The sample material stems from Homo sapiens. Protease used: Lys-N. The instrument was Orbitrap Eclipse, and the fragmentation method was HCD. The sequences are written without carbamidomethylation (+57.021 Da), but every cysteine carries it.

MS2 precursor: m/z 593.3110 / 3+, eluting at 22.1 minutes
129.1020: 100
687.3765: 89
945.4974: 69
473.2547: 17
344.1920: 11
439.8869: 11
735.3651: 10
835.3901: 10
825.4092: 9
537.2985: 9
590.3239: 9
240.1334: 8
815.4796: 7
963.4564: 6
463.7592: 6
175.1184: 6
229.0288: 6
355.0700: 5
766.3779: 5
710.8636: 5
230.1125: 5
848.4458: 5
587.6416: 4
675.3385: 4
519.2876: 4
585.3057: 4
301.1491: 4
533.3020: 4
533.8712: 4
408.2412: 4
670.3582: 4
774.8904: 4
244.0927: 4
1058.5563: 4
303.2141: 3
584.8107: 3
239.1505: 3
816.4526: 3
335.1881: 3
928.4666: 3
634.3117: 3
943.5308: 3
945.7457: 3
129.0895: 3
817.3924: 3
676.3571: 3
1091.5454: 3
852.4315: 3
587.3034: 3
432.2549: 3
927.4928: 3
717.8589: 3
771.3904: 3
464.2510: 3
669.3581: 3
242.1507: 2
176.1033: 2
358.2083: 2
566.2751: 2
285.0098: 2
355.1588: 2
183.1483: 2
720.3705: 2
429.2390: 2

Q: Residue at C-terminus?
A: R (arginine).

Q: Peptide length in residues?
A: 16 residues long.

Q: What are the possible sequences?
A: KTQAYQDQKPGTSGLR [confident]

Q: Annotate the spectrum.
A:
175.1184,y1
230.1125,int TQ
244.0927,int QD
301.1491,int TQA
335.1881,y7-H2O 2+
344.1920,y7 2+
358.2083,b3
408.2412,y8 2+
429.2390,b4
432.2549,y4
463.7592,y9-NH3 2+
533.3020,y5
584.8107,y11-H2O 2+
587.3034,precursor-H2O 3+
587.6416,precursor-NH3 3+
590.3239,y6
669.3581,y7-H2O
670.3582,y7-NH3
675.3385,y12 2+
687.3765,y7
710.8636,y13 2+
720.3705,b6
766.3779,y14-NH3 2+
774.8904,y14 2+
815.4796,y8
825.4092,y15 2+
835.3901,b7
943.5308,y9
963.4564,b8
1058.5563,y10
1091.5454,b9

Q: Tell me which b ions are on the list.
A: b3, b4, b6, b7, b8 and b9.